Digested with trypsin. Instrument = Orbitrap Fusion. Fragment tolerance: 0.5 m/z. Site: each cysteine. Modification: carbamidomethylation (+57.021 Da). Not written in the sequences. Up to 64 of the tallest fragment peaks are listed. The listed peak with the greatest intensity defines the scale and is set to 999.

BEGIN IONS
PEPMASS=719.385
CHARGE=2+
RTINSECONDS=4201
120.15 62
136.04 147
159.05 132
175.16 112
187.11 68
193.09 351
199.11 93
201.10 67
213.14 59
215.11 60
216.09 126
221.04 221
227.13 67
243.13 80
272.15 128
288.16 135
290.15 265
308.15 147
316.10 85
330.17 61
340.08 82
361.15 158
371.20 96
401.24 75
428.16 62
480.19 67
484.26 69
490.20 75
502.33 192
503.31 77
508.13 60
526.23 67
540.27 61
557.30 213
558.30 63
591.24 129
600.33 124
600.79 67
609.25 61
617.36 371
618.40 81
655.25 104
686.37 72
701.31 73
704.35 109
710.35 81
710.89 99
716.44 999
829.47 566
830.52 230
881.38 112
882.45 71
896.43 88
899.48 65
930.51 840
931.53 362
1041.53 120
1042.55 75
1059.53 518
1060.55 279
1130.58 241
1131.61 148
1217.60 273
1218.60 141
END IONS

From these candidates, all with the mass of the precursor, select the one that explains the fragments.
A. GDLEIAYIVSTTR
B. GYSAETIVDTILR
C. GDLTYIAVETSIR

Option B. Matched b and y ions per candidate: 1 for A, 15 for B and 4 for C.

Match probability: 99%
Fragment annotation: 175.16 y1 +R | 288.16 y2 +L | 401.24 y3 +I | 502.33 y4 +T | 617.36 y5 +D | 716.44 y6 +V | 829.47 y7 +I | 930.51 y8 +T | 1059.53 y9 +E | 1130.58 y10 +A | 1217.60 y11 +S | 221.04 b2 +GY | 308.15 b3 +S | 508.13 b5 +AE | 609.25 b6 +T | 484.26 y4-18 | 1041.53 y9-18 | 290.15 b3-18 | 361.15 b4-18 | 490.20 b5-18 | 591.24 b6-18 | 704.35 b7-18 | 193.09 a2 | 480.19 a5 | 600.33 y5-17 or y11-18^2+ | 710.35 prec-18^2+ | 136.04 Imm-Y | 503.31 y4 13C | 618.40 y5 13C | 830.52 y7 13C | 931.53 y8 13C | 1060.55 y9 13C | 1131.61 y10 13C | 1218.60 y11 13C